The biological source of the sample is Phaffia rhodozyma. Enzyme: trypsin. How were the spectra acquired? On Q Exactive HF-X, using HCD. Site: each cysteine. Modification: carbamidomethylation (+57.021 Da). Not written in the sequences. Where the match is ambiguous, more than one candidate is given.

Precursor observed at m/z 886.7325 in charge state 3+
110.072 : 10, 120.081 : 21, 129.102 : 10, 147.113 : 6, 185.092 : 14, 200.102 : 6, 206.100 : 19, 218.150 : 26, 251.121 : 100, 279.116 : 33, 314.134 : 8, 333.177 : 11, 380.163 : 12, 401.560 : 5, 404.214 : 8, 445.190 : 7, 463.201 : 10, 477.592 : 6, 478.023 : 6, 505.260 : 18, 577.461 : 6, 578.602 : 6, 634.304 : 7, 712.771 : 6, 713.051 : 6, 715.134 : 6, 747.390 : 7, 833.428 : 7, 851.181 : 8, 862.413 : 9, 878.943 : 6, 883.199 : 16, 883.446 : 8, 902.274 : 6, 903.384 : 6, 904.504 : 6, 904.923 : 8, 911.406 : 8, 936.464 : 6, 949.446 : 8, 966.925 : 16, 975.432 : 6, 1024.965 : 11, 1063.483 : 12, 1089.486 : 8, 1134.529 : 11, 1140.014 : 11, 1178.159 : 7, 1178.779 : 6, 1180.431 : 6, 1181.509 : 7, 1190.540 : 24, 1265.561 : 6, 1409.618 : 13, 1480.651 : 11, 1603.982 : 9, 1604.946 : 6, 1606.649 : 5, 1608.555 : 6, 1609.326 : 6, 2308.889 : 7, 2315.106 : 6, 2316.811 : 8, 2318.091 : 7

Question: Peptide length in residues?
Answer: The peptide is 25 residues long.

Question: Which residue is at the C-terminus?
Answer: Lysine, K.

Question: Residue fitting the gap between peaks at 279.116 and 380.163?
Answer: Subtraction gives 101.047, which matches the residue mass of threonine (T) (101.048).

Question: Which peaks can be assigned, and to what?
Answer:
110.072  imm(H)
120.081  imm(F)
129.102  y1-H2O+
147.113  y1+
218.150  y2+
251.121  a2+
279.116  b2+
333.177  y3+
380.163  b3+
404.214  y4+
445.190  int(SDLE)
463.201  b4-H2O+
505.260  y5+
634.304  y6+
747.390  y7+
862.413  y8+
911.406  y18++
949.446  y9+
966.925  y19-NH3++
975.432  y19++
1024.965  y20++
1063.483  y10+
1089.486  y21++
1134.529  y11+
1140.014  y22++
1190.540  y23++
1265.561  y12+
1409.618  y14+
1480.651  y15+

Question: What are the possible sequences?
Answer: MFTTEVQFGHAGSMANSDLETADAK (0.99)